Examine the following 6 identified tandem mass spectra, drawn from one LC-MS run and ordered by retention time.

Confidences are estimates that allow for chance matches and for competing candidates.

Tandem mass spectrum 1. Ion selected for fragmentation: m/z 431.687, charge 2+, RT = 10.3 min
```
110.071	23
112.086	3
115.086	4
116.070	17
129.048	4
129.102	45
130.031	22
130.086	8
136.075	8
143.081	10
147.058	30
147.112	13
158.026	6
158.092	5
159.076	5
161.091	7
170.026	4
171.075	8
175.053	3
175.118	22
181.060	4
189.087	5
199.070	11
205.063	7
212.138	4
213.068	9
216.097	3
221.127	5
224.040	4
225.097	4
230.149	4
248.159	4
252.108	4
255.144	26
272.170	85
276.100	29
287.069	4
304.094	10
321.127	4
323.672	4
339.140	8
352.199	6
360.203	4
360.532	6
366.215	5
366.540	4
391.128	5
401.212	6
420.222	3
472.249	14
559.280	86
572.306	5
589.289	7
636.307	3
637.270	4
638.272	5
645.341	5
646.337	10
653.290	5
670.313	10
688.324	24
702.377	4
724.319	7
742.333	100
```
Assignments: 175.118 y1 +R, 272.170 y2 +P, 401.212 y3 +E, 472.249 y4 +A, 559.280 y5 +S, 688.324 y6 +E, 304.094 b2 +C[+71.0371]E, 391.128 b3 +S, 158.092 y1-NH3, 255.144 y2-NH3, 670.313 y6-H2O, 147.058 a1, 276.100 a2, 159.076 internal-SA, 112.086 imm(R-NH3)
Best match: C[+71.0371]ESAEPR
Posterior probability: 0.90

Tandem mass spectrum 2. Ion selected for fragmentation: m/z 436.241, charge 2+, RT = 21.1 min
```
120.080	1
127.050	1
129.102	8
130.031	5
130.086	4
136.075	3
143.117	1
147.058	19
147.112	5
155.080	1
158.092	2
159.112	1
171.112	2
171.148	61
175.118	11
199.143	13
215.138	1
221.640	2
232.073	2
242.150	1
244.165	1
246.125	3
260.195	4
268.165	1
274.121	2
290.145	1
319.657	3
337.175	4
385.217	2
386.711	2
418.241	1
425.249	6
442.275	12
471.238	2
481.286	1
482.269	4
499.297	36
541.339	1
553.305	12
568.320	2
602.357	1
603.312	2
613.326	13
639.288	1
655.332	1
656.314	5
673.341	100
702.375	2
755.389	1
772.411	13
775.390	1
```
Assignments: 175.118 y1 +R, 442.275 y4 +PGL, 221.640 y4++, 499.297 y5 +G, 673.341 y6 +C[+71.0371], 337.175 y6++, 772.411 y7 +V, 386.711 y7++, 199.143 b2 +VV, 158.092 y1-NH3, 425.249 y4-NH3, 482.269 y5-NH3, 656.314 y6-NH3, 755.389 y7-NH3, 171.148 a2, 143.117 internal-GL-CO, 155.080 internal-GP, 171.112 internal-GL, 232.073 internal-C[+71.0371]G, 246.125 internal-VC[+71.0371]-CO, 268.165 internal-PGL, 274.121 internal-VC[+71.0371]
Best match: VVC[+71.0371]GPGLR
Posterior probability: 0.90

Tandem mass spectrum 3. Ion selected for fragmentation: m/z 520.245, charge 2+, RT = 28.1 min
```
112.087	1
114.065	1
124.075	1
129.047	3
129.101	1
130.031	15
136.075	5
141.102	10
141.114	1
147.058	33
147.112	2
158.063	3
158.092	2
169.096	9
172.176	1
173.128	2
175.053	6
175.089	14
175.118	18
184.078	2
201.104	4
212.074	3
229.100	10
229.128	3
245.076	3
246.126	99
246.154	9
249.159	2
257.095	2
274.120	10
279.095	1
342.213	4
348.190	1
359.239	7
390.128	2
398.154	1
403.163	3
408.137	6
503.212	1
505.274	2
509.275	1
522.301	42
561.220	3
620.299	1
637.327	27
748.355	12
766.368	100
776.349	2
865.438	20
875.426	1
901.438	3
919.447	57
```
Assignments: 175.118 y1 +R, 246.154 y2 +A, 359.239 y3 +L, 522.301 y4 +Y, 637.327 y5 +D, 766.368 y6 +E, 865.438 y7 +V, 274.120 b2 +C[+71.0371]V, 403.163 b3 +E, 158.092 y1-NH3, 229.128 y2-NH3, 342.213 y3-NH3, 505.274 y4-NH3, 620.299 y5-NH3, 748.355 y6-H2O, 147.058 a1, 246.126 a2, 245.076 internal-ED, 279.095 internal-DY, 348.190 internal-YLA, 390.128 internal-EDY-H2O, 408.137 internal-EDY, 112.087 imm(R-NH3), 136.075 imm(Y)
Best match: C[+71.0371]VEDYLAR
Posterior probability: 0.90

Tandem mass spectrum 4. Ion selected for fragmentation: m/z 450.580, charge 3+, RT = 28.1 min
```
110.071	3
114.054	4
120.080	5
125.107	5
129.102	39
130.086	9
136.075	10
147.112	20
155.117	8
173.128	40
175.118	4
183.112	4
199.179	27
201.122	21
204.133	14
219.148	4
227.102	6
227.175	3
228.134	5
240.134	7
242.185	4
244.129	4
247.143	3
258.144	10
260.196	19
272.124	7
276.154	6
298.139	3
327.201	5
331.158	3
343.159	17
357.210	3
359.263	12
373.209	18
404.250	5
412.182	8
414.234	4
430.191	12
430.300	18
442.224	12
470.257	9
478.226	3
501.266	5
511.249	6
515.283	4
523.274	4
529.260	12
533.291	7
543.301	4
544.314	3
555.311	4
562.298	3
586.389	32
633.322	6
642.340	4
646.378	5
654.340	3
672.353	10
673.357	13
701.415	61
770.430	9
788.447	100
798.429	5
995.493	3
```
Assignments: 147.112 y1 +K, 276.154 y2 +E, 404.250 y3 +K, 533.291 y4 +E, 646.378 y5 +L, 995.493 y8 +DYA, 562.298 y9++ +K, 114.054 b1 +[Acetyl]-A, 470.257 b4 +LKD, 633.322 b5 +Y, 129.102 y1-H2O, 130.086 y1-NH3, 258.144 y2-H2O, 515.283 y4-H2O, 136.075 imm(Y)
Best match: [Acetyl]-ALKDYALEKEK
Posterior probability: 0.90
Mods: acetylation on the N-terminus; Explained intensity: 19%; Order not shown by the fragments: none
Likely also present: LSDGVAVLK, charge 2, m/z 451.27; its peaks: 201.122 b2, 260.196 y2, 359.263 y3, 430.300 y4, 586.389 y6, 642.340 b7, 701.415 y7, 788.447 y8

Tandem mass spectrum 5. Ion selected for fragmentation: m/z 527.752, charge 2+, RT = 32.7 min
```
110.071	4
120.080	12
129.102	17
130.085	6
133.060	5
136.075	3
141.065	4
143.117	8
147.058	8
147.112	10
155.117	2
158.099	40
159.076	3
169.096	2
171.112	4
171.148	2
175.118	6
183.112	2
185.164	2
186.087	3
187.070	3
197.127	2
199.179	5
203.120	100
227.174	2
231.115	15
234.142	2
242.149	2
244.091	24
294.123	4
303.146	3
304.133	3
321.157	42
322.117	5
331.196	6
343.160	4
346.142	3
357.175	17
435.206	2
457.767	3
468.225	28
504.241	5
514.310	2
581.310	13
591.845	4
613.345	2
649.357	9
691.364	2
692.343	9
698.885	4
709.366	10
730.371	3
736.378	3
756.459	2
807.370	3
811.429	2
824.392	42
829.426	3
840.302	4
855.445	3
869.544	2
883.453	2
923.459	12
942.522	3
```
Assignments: 147.112 y1 +K, 321.157 y2 +C[+71.0371], 468.225 y3 +F, 581.310 y4 +L, 709.366 y5 +Q, 824.392 y6 +D, 923.459 y7 +V, 231.115 b2 +MV, 346.142 b3 +D, 129.102 y1-H2O, 130.085 y1-NH3, 303.146 y2-H2O, 304.133 y2-NH3, 692.343 y5-NH3, 807.370 y6-NH3, 203.120 a2, 242.149 internal-QL, 244.091 internal-DQ, 343.160 internal-VDQ, 357.175 internal-DQL, 435.206 internal-LFC[+71.0371], 504.241 internal-DQLF, 120.080 imm(F)
Best match: MVDQLFC[+71.0371]K
Posterior probability: 0.90

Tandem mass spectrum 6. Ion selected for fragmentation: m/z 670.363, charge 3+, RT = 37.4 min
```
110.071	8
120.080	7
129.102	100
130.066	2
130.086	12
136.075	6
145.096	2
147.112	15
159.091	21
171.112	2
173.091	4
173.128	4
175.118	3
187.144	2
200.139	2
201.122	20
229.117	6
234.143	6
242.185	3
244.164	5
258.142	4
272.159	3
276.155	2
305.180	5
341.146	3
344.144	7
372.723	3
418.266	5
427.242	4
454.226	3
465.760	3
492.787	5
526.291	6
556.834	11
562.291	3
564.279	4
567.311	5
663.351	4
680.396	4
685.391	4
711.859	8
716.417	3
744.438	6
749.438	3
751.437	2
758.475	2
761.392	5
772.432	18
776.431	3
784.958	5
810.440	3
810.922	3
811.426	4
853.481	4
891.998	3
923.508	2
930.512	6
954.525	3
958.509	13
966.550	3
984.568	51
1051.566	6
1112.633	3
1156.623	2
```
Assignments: 147.112 y1 +K, 276.155 y2 +E, 716.417 y6, 853.481 y7 +H, 427.242 y7++, 954.525 y8 +T, 1051.566 y9 +P, 526.291 y9++, 923.508 y15++, 562.291 b4, 772.432 b6 +PL, 958.509 b7 +W, 1156.623 b9 +PT, 711.859 b11++ +HE, 761.392 b12++ +V, 810.922 b13++ +V, 129.102 y1-H2O, 130.086 y1-NH3, 258.142 y2-H2O, 130.066 y2-NH3++, 744.438 a6, 930.512 a7, 564.279 internal-PTHEV, 110.071 imm(H), 136.075 imm(Y), 159.091 imm(W), 811.426 b13++ isotope
Best match: YLREPLWPTHEVVLEK
Posterior probability: 0.99
Mods: none; Explained intensity: 56%; Order not shown by the fragments: L2-E4, P5-L6
Likely also present: DLKPENLLLASK, charge 2, m/z 670.89; its peaks: 229.117 b2, 234.143 y2, 305.180 y3, 418.266 y4, 758.475 y7, 984.568 y9

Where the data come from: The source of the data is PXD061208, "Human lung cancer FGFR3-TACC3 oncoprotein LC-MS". The material is from Homo sapiens. Sample conditions: strain: A549; material: cell lysate immunoprecipitate; extract: anti-FLAG immunoprecipitation. Proteins were cut into peptides with trypsin. Recorded with HCD fragmentation (instrument: Orbitrap Exploris 480).